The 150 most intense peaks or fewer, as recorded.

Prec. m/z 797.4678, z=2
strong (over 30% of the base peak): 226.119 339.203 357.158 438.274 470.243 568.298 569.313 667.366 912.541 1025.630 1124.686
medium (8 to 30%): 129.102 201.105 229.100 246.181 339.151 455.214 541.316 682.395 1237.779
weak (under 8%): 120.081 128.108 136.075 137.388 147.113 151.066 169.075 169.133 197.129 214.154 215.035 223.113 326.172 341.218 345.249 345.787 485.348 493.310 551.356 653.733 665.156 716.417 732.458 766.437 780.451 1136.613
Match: MPQLVIPVEEIVVK 99%
Molecular formula: C74H128N16O20S
Theoretical neutral mass: 1592.9212 Da
Bonds covered: 10 of 13
Protein: NAD kinase (nadK, A0A060HKV2)
Interpreted peaks:
m/z 147.113: y1
m/z 246.181: y2
m/z 345.249: y3
m/z 716.417: y6
m/z 912.541: y8
m/z 1025.630: y9
m/z 1124.686: y10
m/z 1237.779: y11
m/z 229.100: b2
m/z 357.158: b3
m/z 470.243: b4
m/z 569.313: b5
m/z 682.395: b6
m/z 1136.613: b10
m/z 129.102: y1-H2O
m/z 339.151: b3-H2O
m/z 201.105: a2
m/z 541.316: a5
m/z 169.133: int. PV-CO
m/z 197.129: int. PV
m/z 226.119: int. PQ
m/z 326.172: int. PVE
m/z 339.203: int. PQL
m/z 341.218: int. QLV
m/z 438.274: int. PQLV
m/z 455.214: int. PVEE
m/z 551.356: int. PQLVI
m/z 568.298: int. PVEEI
m/z 667.366: int. PVEEIV

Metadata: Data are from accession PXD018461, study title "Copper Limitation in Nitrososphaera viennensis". Taxonomy: Nitrososphaera viennensis EN76. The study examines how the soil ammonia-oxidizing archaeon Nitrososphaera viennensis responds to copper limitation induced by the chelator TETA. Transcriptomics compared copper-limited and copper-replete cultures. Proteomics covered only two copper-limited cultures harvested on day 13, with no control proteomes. Experimental condition: strain: EN76; material: cells; treatment: copper limitation (TETA chelator); time: 13 days; extract: TRIzol protein extract. The digestion used trypsin. Note that the instrument was Q Exactive Plus. Peaks come from MaxQuant's processed lists, in which most multiply charged fragments are given as 1+.